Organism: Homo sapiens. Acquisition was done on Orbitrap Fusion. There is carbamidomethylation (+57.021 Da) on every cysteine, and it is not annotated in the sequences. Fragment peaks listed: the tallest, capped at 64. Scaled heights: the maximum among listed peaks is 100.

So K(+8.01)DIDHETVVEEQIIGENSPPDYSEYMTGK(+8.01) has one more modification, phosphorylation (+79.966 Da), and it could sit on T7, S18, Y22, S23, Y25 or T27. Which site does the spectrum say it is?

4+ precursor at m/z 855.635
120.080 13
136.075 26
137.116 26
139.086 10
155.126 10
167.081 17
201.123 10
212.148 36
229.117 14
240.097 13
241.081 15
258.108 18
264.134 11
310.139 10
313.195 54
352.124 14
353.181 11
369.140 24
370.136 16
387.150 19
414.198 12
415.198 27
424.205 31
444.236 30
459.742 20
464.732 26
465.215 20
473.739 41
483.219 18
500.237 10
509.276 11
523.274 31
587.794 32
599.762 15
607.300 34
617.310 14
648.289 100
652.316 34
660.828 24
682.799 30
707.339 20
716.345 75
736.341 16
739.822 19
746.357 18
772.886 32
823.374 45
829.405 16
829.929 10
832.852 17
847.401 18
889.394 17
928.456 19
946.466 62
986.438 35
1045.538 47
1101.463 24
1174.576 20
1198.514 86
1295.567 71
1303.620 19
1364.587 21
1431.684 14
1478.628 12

Agreement with y11(2+) at 648.289, y10 at 1198.514 and y11 at 1295.567 is found for S18 but not for Y22. Judged by y11(2+) at 648.289, y10 at 1198.514 and y11 at 1295.567, the fit is to S18 and not to S23. y11(2+) at 648.289, y10 at 1198.514 and y11 at 1295.567 will fit S18 but will not fit Y25. Answer: S18 (K(+8.01)DIDHETVVEEQIIGENS(+79.97)PPDYSEYMTGK(+8.01)).

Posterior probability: 99%
Fragment assignments:
* 648.289 = y11(2+)
* 1198.514 = y10
* 716.345 = b12(2+)
* 1295.567 = y11
* 946.466 = b8
* 313.195 = y3
* 1045.538 = b9
* 823.374 = y7
* 473.739 = b8(2+)
* 212.148 = y2
* 986.438 = y8
* 652.316 = b11(2+)
* 607.300 = y5
* 587.794 = b10(2+)
* 772.886 = b13(2+)
* 424.205 = b7(2+)
* 523.274 = b9(2+)
* 444.236 = y4
* 682.799 = y12-H3PO4(2+)
* 415.198 = b7-H2O(2+)
* 137.116 = y1-H2O
* 136.075 = imm Y
* 464.732 = b8-H2O(2+)
* 1101.463 = y9
* 369.140 = internal EEQ-H2O
* 1364.587 = y12-H3PO4
* 1174.576 = b10
* 707.339 = b12-H2O(2+)
* 739.822 = y13-H3PO4(2+)
* 928.456 = b8-H2O
* 1303.620 = b11
* 387.150 = internal EEQ
* 847.401 = b7
* 746.357 = b6
* 258.108 = internal EQ
* 889.394 = y16-H3PO4(2+)
* 832.852 = y15-H3PO4(2+)
* 736.341 = y6
* 599.762 = y10(2+)
* 617.310 = b5
* 229.117 = internal DI
* 1431.684 = b12
* 240.097 = internal EQ-H2O
* 1478.628 = y13-H3PO4
* 414.198 = internal IGEN
* 310.139 = internal PPD
* 201.123 = internal TV
* 155.126 = y1
* 500.237 = internal EEQI